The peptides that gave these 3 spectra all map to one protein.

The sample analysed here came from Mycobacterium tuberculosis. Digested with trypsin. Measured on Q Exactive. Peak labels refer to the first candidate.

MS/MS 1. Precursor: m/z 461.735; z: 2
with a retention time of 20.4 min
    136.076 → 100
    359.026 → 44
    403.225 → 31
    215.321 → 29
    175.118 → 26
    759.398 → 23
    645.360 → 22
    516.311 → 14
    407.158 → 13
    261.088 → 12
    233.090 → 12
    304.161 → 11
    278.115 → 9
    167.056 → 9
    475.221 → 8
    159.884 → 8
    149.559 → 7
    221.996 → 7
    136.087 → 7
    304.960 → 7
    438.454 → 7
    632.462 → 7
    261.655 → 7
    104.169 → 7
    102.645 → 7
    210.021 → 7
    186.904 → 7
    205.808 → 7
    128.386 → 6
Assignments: 175.118 is y1; 304.161 is y2; 403.225 is y3; 516.311 is y4; 645.360 is y5; 759.398 is y6; 278.115 is b2; 407.158 is b3; 261.088 is b2-NH3; 136.076 is imm Y
Peptide candidates:
1. YNELVER (99%)

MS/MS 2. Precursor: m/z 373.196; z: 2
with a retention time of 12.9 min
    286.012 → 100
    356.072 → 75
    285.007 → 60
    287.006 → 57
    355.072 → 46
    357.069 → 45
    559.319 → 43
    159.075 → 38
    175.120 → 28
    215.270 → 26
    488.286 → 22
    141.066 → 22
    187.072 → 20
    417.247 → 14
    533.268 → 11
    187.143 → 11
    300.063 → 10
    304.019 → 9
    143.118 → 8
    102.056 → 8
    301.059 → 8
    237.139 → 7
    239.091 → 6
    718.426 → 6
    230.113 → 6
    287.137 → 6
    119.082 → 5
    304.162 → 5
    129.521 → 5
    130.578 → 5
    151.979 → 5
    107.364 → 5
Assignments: 175.120 is y1; 304.162 is y2; 417.247 is y3; 488.286 is y4; 559.319 is y5; 187.072 is b2; 287.137 is y2-NH3; 159.075 is a2; 230.113 is a3; 102.056 is imm E
Peptide candidates:
1. GEAALER (99%)

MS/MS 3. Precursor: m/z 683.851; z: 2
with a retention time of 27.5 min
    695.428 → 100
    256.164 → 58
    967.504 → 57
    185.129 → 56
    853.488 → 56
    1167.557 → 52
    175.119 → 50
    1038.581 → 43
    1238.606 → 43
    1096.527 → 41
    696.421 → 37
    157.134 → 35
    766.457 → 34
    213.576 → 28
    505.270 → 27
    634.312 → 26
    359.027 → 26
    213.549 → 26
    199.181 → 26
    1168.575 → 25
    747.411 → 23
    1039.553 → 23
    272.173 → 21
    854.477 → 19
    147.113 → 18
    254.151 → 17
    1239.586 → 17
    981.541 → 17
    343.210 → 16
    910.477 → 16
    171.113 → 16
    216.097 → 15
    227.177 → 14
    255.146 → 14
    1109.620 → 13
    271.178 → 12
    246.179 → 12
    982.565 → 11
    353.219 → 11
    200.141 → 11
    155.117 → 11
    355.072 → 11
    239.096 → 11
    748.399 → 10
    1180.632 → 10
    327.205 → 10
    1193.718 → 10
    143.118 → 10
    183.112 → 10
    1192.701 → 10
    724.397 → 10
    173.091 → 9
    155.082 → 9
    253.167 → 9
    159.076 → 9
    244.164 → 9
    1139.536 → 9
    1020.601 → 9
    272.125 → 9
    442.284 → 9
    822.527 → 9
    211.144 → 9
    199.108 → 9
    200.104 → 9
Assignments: 175.119 is y1; 505.270 is y5; 634.312 is y6; 747.411 is y7; 910.477 is y8; 1096.527 is y10; 1167.557 is y11; 1238.606 is y12; 200.141 is b2; 271.178 is b3; 183.112 is b2-NH3; 253.167 is b3-H2O; 254.151 is b3-NH3; 272.125 is internal-AAE
Peptide candidates:
1. KAAEGYLEAATSR (99%)
Probably co-isolated: ALAAGQSAPGVVAPR, 2+, precursor 682.89. Ions: 185.129 is b2; 256.164 is b3; 272.173 is y2; 327.205 is b4; 343.210 is y3; 766.457 is y8; 853.488 is y9

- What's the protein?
  Heparin-binding hemagglutinin (hbhA, P9WIP9).

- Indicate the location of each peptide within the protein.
  KAAEGYLEAATSR (82-94), YNELVER (95-101), GEAALER (102-108).

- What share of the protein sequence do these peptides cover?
  covered=27; length=199 residues; coverage=14%